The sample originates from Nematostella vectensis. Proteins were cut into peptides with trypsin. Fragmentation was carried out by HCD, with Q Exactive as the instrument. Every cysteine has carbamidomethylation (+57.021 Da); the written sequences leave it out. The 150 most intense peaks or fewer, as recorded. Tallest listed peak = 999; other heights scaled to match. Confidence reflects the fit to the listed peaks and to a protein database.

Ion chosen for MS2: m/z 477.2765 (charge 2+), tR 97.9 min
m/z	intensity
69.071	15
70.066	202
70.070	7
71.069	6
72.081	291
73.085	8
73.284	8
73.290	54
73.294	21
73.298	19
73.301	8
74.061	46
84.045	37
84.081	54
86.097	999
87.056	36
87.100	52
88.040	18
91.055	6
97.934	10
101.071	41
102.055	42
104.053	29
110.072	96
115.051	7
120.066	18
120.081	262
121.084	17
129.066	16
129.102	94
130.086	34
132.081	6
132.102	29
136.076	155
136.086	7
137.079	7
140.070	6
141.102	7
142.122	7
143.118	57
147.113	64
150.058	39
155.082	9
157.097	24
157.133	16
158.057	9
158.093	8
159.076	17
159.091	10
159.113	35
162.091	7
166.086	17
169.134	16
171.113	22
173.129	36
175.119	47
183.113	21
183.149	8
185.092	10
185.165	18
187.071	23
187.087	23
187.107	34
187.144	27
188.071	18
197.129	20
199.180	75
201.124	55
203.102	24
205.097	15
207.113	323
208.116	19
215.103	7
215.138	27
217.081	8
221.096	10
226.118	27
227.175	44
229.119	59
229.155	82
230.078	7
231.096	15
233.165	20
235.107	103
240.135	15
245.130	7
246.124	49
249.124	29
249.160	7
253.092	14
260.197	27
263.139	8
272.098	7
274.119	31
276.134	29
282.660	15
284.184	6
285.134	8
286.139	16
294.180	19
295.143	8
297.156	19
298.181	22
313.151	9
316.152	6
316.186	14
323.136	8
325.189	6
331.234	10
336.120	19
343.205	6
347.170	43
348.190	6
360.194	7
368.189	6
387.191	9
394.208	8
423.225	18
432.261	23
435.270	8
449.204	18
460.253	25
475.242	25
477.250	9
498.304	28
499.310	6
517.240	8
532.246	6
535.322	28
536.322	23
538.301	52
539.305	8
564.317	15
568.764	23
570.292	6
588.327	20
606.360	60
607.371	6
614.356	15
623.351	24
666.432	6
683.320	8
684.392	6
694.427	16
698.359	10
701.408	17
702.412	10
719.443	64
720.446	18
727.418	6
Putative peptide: SFLAGFAIK
Match confidence: 65%
Neutral mass: 952.538 Da
Fragment matches: y1 (147.113), y2 (260.197), y3 (331.234), y5 (535.322), y6 (606.360), y7 (719.443), b2 (235.107), b3 (348.190), y1-H2O (129.102), y1-NH3 (130.086), a2 (207.113), int(AG-CO) (101.071), int(AG) (129.066), int(GF) (205.097), int(AGF) (276.134), int(AGFA) (347.170), imm. K-NH3 (84.081), imm. L/I (86.097), imm. F (120.081), imm. L/I M+1 (87.100), imm. F M+1 (121.084), a2 M+1 (208.116), y7 M+1 (720.446)